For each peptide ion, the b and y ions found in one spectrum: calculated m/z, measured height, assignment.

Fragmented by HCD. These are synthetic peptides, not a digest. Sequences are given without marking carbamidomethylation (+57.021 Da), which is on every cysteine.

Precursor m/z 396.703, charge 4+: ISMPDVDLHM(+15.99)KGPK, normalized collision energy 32
147.113:342 = y1
201.123:1000 = b2
244.166:659 = y2
301.187:747 = y3
332.164:120 = b3
357.192:773 = y6^2
413.734:734 = y7^2
418.217:239 = y11^3
429.217:68 = b4
429.282:369 = y4
471.247:743 = y8^2
520.781:539 = y9^2
544.244:166 = b5
576.317:503 = y5
578.295:578 = y10^2
626.821:784 = y11^2
713.376:466 = y6
826.460:196 = y7
941.487:214 = y8
1040.556:40 = y9
1155.583:46 = y10

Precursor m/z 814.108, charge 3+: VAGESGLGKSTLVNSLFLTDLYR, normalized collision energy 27
171.113:206 = b2
228.134:76 = b3
357.177:126 = b4
451.266:86 = y3
566.293:173 = y4
600.335:76 = b13^2
614.314:116 = b7
657.357:82 = b14^2
667.341:441 = y5
700.873:287 = b15^2
780.425:463 = y6
927.493:1000 = y7
987.511:79 = b11
1040.578:213 = y8
1042.573:170 = y19^2
1100.595:254 = b12
1127.609:248 = y9
1135.605:177 = y21^2
1241.652:168 = y10

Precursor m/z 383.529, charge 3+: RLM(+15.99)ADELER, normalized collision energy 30
175.119:1000 = y1
209.118:836 = b3^2
270.192:713 = b2
304.162:925 = y2
488.265:352 = b4
546.288:777 = y4
603.292:376 = b5
661.315:236 = y5
732.334:327 = b6
732.352:327 = y6

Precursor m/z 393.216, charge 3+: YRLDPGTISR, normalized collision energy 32
160.589:2 = b2^2
175.119:162 = y1
188.121:8 = y3^2
262.151:333 = y2
274.645:65 = b4^2
315.682:24 = y6^2
320.172:156 = b2
323.171:20 = b5^2
351.682:22 = b6^2
375.235:235 = y3
433.256:67 = b3
476.283:278 = y4
507.788:4 = y9^2
533.304:155 = y5
548.283:1000 = b4
645.336:10 = b5
702.357:118 = b6
803.405:19 = b7

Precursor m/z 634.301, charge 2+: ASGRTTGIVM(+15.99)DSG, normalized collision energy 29
159.076:34 = b2
163.071:136 = y2
278.098:142 = y3
372.199:49 = b4
372.704:63 = b8^2
422.238:138 = b9^2
425.134:381 = y4
473.247:56 = b5
495.755:154 = b10^2
524.202:196 = y5
553.269:201 = b11^2
555.266:6 = y11^2
574.294:138 = b6
596.785:126 = b12^2
598.782:10 = y12^2
631.316:118 = b7
637.286:6 = y6
694.308:13 = y7
744.400:914 = b8
795.355:10 = y8
843.468:1000 = b9
990.504:277 = b10
1105.531:75 = b11
1109.526:25 = y11

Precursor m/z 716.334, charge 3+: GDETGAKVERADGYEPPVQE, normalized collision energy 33
148.060:231 = y1
173.056:41 = b2
276.119:152 = y2
302.098:42 = b3
472.240:28 = y4
522.259:26 = b10^2
531.205:35 = b6
569.293:157 = y5
615.291:120 = b12^2
643.802:45 = b13^2
725.334:247 = b14^2
758.368:57 = b8
789.855:1000 = b15^2
838.382:400 = b16^2
872.929:44 = y16^2
886.908:110 = b17^2
936.442:114 = b18^2
1229.576:56 = b12
1578.703:91 = b15

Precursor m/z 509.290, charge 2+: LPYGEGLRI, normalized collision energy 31
132.102:24 = y1
211.144:150 = b2
288.203:20 = y2
374.207:25 = b3
404.222:18 = y7^2
452.748:943 = y8^2
458.309:144 = y4
587.351:76 = y5
644.373:833 = y6
807.436:1000 = y7
904.489:374 = y8

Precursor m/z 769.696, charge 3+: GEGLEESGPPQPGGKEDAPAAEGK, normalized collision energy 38
147.113:251 = y1
187.071:721 = b2
204.134:672 = y2
244.093:1000 = b3
333.177:229 = y3
357.177:63 = b4
404.214:280 = y4
444.209:63 = y9^2
475.251:103 = y5
486.219:52 = b5
565.278:123 = y12^2
572.304:743 = y6
613.804:300 = y13^2
643.341:393 = y7
726.360:122 = y15^2
758.368:142 = y8
774.886:400 = y16^2
803.397:38 = y17^2
846.913:39 = y18^2
856.368:76 = b9
887.411:174 = y9
1052.477:46 = b22^2
1072.527:60 = y11
1129.548:164 = y12
1226.601:599 = y13